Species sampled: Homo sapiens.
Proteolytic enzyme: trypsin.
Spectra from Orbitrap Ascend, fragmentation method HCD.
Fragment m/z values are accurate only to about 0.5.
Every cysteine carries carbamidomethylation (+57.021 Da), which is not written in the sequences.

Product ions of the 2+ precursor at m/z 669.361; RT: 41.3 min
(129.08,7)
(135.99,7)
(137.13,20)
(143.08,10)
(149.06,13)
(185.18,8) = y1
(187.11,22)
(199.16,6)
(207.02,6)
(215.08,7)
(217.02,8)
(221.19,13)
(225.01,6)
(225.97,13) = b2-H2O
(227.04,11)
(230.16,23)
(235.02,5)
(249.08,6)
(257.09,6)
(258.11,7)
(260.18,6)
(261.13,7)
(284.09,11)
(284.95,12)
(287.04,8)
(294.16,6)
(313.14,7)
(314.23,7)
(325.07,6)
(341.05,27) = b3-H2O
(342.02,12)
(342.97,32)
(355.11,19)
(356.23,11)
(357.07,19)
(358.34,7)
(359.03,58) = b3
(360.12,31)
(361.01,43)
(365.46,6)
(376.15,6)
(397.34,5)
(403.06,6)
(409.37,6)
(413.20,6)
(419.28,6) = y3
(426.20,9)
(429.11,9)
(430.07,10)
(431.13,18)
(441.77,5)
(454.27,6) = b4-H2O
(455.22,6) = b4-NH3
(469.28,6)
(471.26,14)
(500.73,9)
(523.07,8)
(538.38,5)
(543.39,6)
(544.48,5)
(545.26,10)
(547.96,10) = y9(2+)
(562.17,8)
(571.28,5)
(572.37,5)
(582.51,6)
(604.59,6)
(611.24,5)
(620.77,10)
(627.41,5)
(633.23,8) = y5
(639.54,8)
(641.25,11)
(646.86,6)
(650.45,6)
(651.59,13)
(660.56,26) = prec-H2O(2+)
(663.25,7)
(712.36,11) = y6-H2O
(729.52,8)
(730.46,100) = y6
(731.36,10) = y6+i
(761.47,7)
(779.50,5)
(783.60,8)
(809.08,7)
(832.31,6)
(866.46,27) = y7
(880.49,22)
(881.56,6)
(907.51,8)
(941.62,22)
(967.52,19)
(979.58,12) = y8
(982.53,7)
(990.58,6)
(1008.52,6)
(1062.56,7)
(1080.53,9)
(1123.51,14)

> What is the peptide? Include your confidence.
ENDIK[Label:13C(6)15N(2)]PLTSFR[Label:13C(6)15N(4)] (0.99)

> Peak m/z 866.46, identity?
At m/z 866.46: y7, corresponding to the last 7 residues (KPLTSFR), charge 1+.

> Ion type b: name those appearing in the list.
b3.

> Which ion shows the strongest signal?
The ion at m/z 730.46 is y6, corresponding to the last 6 residues (PLTSFR), charge 1+.